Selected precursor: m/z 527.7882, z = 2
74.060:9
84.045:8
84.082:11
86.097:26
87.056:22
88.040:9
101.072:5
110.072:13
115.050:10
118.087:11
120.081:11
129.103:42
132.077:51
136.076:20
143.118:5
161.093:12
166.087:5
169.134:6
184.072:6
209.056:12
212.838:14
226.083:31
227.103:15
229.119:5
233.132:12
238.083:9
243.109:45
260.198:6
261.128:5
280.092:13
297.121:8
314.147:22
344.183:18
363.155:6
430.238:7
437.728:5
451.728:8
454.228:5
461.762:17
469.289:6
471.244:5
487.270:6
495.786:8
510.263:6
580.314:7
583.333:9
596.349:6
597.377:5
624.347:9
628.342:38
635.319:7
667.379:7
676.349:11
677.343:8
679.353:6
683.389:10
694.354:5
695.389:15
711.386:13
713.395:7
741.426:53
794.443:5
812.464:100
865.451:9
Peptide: NQAIRQPEV (almost certain, 99%)
Mods: none | Molecular formula: C44H75N15O15 | Calculated mass: 1053.5567 Da | Share of listed intensity explained: 50% | Bonds covered: 6 of 8 | Protein's organism: Homo sapiens | Observed mass: 1053.562 Da | Residues the ladder does not order: N1-Q2, P7-E8
Peak labels: {"84.05": "imm. E-H2O", "86.10": "imm. L/I", "87.06": "a_1", "101.07": "imm. Q", "118.09": "y_1", "226.08": "b_2-NH3", "227.10": "internal PE", "229.12": "y_2-H2O", "243.11": "b_2", "297.12": "b_3-NH3", "314.15": "b_3", "344.18": "y_3", "454.23": "y_4-H2O", "461.76": "y_8-H2O++", "469.29": "internal QAIR", "583.33": "b_5", "628.34": "y_5", "711.39": "b_6", "741.43": "y_6", "812.46": "y_7"}

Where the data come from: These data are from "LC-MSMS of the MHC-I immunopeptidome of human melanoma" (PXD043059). The sample was taken from Homo sapiens. Recorded for this sample: extract: MHC class I immunoprecipitated peptides. The workflow contained no protease digestion step. The instrument used was orbitrap.